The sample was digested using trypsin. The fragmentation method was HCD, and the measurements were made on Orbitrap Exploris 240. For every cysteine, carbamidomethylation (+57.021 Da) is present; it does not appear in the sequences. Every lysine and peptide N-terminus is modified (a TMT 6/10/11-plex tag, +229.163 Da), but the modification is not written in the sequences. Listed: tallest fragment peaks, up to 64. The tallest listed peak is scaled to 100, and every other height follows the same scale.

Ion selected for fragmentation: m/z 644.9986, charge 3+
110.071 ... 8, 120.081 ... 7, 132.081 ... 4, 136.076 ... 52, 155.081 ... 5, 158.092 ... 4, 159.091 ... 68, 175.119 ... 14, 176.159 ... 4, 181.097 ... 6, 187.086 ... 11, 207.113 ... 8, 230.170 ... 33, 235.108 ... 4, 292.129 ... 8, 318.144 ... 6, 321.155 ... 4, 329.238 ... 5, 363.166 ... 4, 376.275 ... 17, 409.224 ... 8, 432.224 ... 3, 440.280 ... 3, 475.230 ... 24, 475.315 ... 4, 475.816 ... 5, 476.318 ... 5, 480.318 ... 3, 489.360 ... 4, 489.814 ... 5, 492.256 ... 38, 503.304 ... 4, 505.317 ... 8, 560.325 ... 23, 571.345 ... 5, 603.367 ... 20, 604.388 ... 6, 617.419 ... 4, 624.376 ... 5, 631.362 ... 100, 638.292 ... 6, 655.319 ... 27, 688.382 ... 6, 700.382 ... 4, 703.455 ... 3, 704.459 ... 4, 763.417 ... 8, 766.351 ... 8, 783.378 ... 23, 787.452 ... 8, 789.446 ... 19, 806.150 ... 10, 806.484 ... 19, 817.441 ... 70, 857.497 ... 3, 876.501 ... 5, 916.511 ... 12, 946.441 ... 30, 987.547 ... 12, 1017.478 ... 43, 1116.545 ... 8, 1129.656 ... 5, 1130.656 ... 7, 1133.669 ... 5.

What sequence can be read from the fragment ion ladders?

With m/z 644.9986 and charge 3+, the precursor has a neutral mass of 1931.974 Da.

y series (read from the C-terminus; start 19.018, water plus a proton):
y1 175.119: +156.101 = R
y(n) 492.256: +317.137 = perhaps M + W (order unknown)
y(n) 655.319: +163.063 = Y
y(n) 783.378: +128.059 = Q
y(n) 946.441: +163.063 = Y
y(n) 1017.478: +71.037 = A
y(n) 1116.545: +99.067 = V
Delta mass, final y ion to intact peptide (MH+): 816.44 = a gap, not read here

b ions in order from the N-terminus, measured from a proton (1.007):
b1 329.238: +328.231 = V with the terminal +229.16
b3 503.304: +174.066 = tentatively S + S
b4 560.325: +57.021 = G
b5 631.362: +71.037 = A
b6 817.441: +186.079 = W
b7 916.511: +99.070 = V
b8 987.547: +71.036 = A

So far the sequence reads V<174.066>GAWVAYQY<317.137>R, with masses in place of the unread parts.

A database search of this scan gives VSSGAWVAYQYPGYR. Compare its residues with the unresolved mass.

- SS: calculated 174.064, observed 174.066
- PGY: calculated 317.138, observed 317.137
Peptide mass: 1931.973 Da (calculated).

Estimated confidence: confident, 99%
Matched peaks:
  136.076 immonium Y
  155.081 internal-PG
  158.092 y1-17
  159.091 immonium W
  175.119 y1
  207.113 internal-AY-28
  230.170 intact tag
  235.108 internal-AY
  292.129 internal-YQ
  318.144 internal-YPG
  321.155 y2-17
  329.238 b1
  363.166 internal-AYQ
  475.230 y4-17
  492.256 y4
  503.304 b3
  560.325 b4
  603.367 a5
  631.362 b5
  638.292 y5-17
  655.319 y5
  766.351 y6-17
  783.378 y6
  789.446 a6
  817.441 b6
  916.511 b7
  946.441 y7
  987.547 b8
  1017.478 y8
  1116.545 y9